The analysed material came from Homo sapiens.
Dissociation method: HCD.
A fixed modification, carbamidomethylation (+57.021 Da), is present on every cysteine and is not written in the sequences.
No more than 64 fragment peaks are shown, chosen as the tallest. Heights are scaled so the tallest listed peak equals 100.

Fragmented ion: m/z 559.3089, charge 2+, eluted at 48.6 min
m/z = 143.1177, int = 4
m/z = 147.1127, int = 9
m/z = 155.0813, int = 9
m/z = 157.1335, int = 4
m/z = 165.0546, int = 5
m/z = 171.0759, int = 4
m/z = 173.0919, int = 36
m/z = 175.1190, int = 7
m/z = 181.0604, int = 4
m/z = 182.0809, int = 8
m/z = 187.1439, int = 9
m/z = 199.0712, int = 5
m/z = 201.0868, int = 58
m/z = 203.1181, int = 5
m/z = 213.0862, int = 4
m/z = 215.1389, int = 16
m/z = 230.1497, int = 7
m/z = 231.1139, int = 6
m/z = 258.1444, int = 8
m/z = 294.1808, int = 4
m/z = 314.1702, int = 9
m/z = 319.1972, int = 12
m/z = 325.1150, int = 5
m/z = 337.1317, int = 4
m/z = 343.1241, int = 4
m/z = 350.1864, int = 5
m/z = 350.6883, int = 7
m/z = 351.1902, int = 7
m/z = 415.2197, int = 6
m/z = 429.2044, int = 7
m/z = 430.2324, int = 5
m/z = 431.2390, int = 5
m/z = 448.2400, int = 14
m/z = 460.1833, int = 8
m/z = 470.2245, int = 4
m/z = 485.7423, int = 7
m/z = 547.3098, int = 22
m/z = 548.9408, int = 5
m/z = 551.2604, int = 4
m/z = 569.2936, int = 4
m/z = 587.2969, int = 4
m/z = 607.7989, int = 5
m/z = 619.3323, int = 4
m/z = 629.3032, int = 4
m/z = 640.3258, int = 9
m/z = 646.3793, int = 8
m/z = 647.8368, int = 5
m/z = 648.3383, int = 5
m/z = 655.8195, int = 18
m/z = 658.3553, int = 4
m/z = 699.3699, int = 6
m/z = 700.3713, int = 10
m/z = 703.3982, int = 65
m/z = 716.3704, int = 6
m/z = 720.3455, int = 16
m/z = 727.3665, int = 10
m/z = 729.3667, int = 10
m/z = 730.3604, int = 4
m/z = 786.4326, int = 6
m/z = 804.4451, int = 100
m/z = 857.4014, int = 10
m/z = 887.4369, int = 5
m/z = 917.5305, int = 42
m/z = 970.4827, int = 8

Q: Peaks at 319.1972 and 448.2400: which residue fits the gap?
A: The interval measures 129.0428 and matches glutamate (E), residue mass 129.0426.

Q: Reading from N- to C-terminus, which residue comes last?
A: Lysine [K].

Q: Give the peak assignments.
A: 147.11 y1, 319.20 y3, 448.24 y4, 547.31 y5, 646.38 y6, 703.40 y7, 804.45 y8, 917.53 y9, 201.09 b2, 314.17 b3, 415.22 b4, 430.23 y4-H2O, 786.43 y8-H2O, 173.09 a2, 187.14 int(IT-CO), 215.14 int(IT), 258.14 int(TGV)

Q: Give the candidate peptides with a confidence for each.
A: AEITGVVETAK
Certainty: very strong, 99%

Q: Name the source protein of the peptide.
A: RNA polymerase-associated protein RTF1 homolog (RTF1, Q92541), residues 403 to 413.